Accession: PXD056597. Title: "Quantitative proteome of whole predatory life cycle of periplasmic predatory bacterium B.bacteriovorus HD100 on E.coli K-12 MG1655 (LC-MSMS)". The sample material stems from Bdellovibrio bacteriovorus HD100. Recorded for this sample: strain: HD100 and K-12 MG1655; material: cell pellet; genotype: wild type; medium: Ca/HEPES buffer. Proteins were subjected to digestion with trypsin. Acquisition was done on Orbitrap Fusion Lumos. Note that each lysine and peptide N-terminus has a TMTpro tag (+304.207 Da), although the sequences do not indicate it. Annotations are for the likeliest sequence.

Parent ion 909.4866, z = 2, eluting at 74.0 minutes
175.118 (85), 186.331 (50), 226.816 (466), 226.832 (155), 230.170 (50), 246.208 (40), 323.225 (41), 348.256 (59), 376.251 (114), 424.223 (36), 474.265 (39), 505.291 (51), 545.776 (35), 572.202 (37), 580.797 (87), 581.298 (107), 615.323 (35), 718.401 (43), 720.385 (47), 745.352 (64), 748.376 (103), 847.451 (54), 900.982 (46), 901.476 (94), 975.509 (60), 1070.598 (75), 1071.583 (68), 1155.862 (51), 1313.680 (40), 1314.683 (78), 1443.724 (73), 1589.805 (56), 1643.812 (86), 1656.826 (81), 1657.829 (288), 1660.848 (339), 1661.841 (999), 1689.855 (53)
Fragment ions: y(1)+ +R at 175.118; y(4)+ +AVE at 474.265; y(10)+ at 1070.598; y(12)+ +NE at 1313.680; b(1)+ +A at 376.251; b(2)+ +E at 505.291; b(4)+ +NE at 748.376; b(5)+ +V at 847.451; b(6)+ +Q at 975.509; a(1)+ at 348.256; a(4)+ at 720.385; prec-NH3++ at 900.982; prec-NH3++ M+1 at 901.476
Putative IDs: {"AENEVQNALAAVER": "very strong"}
Elemental formula: C70[13C]7H129N21[15N]2O27; Monoisotopic mass: 1816.9604 Da; Precursor mass error: -1.0 ppm; Share of listed intensity explained: 20%; Bond coverage: 7 of 13; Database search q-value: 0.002; Source protein: Chromosome partition protein Smc (smc, Q6MNS9); Protein positions: 750-763; Organism: Bdellovibrio bacteriovorus; Neutral mass: 1816.959 Da; Stretches of unproven order: N3-E4, N7-A10, A11-E13